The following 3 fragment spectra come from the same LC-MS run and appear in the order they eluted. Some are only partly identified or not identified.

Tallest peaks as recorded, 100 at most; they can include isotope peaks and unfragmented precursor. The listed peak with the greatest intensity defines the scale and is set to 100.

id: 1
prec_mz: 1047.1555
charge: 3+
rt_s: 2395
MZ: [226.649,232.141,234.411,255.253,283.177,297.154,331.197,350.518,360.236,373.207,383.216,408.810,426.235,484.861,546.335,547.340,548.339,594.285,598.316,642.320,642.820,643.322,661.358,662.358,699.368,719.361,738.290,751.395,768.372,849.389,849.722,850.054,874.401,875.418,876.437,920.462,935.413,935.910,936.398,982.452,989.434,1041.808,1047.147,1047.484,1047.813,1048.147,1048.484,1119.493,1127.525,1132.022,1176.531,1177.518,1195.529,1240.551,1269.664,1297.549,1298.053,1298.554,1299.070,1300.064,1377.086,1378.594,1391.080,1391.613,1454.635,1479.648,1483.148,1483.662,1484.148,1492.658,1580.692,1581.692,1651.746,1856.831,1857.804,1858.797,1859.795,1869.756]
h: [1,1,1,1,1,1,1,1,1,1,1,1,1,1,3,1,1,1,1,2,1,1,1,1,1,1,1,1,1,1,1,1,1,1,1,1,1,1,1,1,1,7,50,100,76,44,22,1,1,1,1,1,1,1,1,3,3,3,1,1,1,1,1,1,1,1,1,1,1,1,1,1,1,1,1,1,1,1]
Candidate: ASGYSFTGYFMNWVMQSHGKSLEWIGR
ID confidence: toss-up
Precursor neutral mass: 3138.445 Da
What each peak is: 1047.48 prec+++ M+1; 1047.81 prec+++ M+2; 1047.15 prec+++; 1048.15 prec+++ M+3; 1176.53 y19-NH3++; 1269.66 y11; 1240.55 b22++; 1483.66 b26++ M+1; 1454.64 b25++; 1483.15 b26++; 699.37 y12++; 232.14 y2

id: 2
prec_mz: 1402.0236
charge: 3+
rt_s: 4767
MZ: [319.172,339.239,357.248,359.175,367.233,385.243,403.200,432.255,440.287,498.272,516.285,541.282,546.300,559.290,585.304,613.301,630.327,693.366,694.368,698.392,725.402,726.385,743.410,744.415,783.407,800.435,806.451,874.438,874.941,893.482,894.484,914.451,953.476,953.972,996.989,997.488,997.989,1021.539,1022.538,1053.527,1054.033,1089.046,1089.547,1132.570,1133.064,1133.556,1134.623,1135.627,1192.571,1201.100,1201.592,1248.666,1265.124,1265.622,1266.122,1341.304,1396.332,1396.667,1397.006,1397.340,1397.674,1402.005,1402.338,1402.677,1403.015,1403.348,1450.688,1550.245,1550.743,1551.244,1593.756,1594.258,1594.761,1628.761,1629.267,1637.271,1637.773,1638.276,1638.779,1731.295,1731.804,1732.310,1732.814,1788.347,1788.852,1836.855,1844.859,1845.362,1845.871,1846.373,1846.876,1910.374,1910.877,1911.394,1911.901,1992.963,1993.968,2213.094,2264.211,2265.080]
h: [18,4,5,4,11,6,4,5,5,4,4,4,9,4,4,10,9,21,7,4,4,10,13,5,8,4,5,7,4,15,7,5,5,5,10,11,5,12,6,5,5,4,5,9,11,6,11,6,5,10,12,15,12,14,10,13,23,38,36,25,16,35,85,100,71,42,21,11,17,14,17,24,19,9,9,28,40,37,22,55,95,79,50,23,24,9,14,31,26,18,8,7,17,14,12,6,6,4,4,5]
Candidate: no peptide assigned
Precursor neutral mass: 4203.049 Da

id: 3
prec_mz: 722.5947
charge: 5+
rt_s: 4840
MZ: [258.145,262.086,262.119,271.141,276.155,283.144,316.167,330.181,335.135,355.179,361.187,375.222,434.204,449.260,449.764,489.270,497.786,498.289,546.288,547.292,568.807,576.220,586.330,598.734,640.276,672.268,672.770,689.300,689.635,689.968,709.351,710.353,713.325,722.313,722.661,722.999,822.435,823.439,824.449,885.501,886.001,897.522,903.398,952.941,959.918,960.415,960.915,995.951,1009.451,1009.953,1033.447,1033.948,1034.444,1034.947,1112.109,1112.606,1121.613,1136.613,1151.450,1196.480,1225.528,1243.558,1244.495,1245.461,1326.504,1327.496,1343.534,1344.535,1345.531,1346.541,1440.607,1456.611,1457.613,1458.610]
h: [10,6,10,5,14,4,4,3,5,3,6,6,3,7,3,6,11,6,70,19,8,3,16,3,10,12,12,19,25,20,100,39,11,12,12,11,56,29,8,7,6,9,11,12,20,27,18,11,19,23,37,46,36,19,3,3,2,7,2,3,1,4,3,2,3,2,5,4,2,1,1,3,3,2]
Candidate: no reliable match
Precursor neutral mass: 3607.937 Da

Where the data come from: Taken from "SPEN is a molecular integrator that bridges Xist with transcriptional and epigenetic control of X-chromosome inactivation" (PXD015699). Sample organism: Mus musculus. Sample details: material: nuclear extract; extract: GFP-trap immunoprecipitate. The peptides result from digestion with trypsin. The peptide ions were fragmented by HCD; the mass spectrometer was Q Exactive HF-X.